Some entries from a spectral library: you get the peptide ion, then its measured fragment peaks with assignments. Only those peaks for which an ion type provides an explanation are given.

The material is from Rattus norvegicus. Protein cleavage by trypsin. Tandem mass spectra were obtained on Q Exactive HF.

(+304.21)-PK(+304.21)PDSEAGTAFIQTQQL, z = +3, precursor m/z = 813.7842
120.081	123	imm(F)
212.103	68	internal QT-H2O
213.087	27	internal PD
230.114	83	internal QT
242.150	153	y2-H2O
243.134	100	y2-NH3
257.125	23	internal QQ
260.160	66	y2
305.215	29	cleaved tag
340.162	23	internal QTQ-H2O
358.172	39	internal QTQ
370.209	41	y3-H2O
371.193	27	y3-NH3
388.218	18	y3
417.789	67	b2++
834.570	52	b2
1046.650	157	b4
1133.681	22	b5
1262.725	146	b6
1333.763	135	b7
1390.784	148	b8
1463.837	64	a9
1473.821	219	b9-H2O
1491.831	414	b9
1534.874	90	a10
1544.858	305	b10-H2O
1562.868	999	b10
1681.942	200	a11
1691.925	46	b11-H2O
1709.936	793	b11
1795.025	34	a12
1823.022	180	b12
1951.080	66	b13
Conf.: confident, 99%

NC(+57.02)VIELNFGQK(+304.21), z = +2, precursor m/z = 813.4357
120.081	36	imm(F)
185.165	42	internal VI-CO
213.160	47	internal VI
215.139	25	internal IE-CO
228.134	28	internal LN
232.112	55	internal C(+57.02)V-CO
243.134	89	internal IE
247.086	92	a2
258.054	80	b2-NH3
260.107	67	internal C(+57.02)V
275.081	999	b2
305.215	95	cleaved tag
339.166	34	internal ELN-H2O
342.202	44	internal VIE
346.154	41	a3
357.123	88	b3-NH3
357.177	42	internal ELN
373.190	33	internal C(+57.02)VI
374.149	938	b3
451.320	487	y1
470.208	50	b4-NH3
487.234	167	b4
502.233	30	internal C(+57.02)VIE
562.352	61	y2-NH3
579.379	165	y2
599.250	34	b5-NH3
616.276	120	b5
619.374	58	y3-NH3
636.400	728	y3
729.361	30	b6
783.469	545	y4
880.485	120	y5-NH3
897.512	635	y5
993.569	65	y6-NH3
1010.596	369	y6
1121.629	71	y7-H2O
1122.612	71	y7-NH3
1139.639	335	y7
1235.697	41	y8-NH3
1252.724	216	y8
1351.789	41	y9
Conf.: confident, 99%

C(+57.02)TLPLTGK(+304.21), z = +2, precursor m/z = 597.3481
183.149	331	internal LP-CO
187.144	16	internal TL-CO
211.144	184	internal LP
215.139	26	internal TL
234.091	188	a2
244.075	506	b2-H2O
262.086	320	b2
294.182	23	internal TLP-H2O
305.215	72	cleaved tag
312.192	56	internal TLP
347.175	21	a3
352.735	25	y4-H2O++
357.159	234	b3-H2O
375.170	91	b3
451.320	151	y1
466.809	16	y6++
472.223	16	b4
508.342	428	y2
591.379	26	y3-H2O
609.389	775	y3
704.463	21	y4-H2O
722.474	248	y4
801.516	163	y5-H2O
819.526	999	y5
932.610	32	y6
Conf.: confident, 99%

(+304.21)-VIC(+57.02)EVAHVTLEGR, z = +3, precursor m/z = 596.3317
110.071	935	imm(H)
112.087	26	imm(R-NH3)
158.092	65	y1-NH3
175.119	98	y1
181.108	65	internal AH-CO
187.144	38	internal TL-CO
209.103	126	internal AH
209.140	131	internal HV-CO
215.114	33	y2-NH3
215.139	31	internal TL
232.140	313	y2
237.135	124	internal HV
290.081	93	internal C(+57.02)E
305.214	38	cleaved tag
308.172	75	internal VAH
344.156	27	y3-NH3
361.183	50	y3
376.288	74	a1
397.220	32	y7-H2O++
403.165	53	internal IC(+57.02)E
404.283	390	b1
474.267	116	y4
517.367	500	b2
575.315	852	y5
649.403	32	a3
656.372	28	y6-H2O
674.383	922	y6
677.397	326	b3
778.445	133	a4
794.416	51	y7-NH3
806.440	999	b4
811.442	914	y7
865.453	31	y8-NH3
877.514	73	a5
882.479	674	y8
905.508	388	b5
976.545	601	b6
981.548	195	y9
1085.610	92	a7
1092.575	26	y10-H2O
1110.590	134	y10
1113.604	186	b7
1212.675	40	b8
1270.620	300	y11
1295.712	62	b9-H2O
1313.718	67	b9
1383.705	293	y12
1786.981	267	prec
Conf.: confident, 99%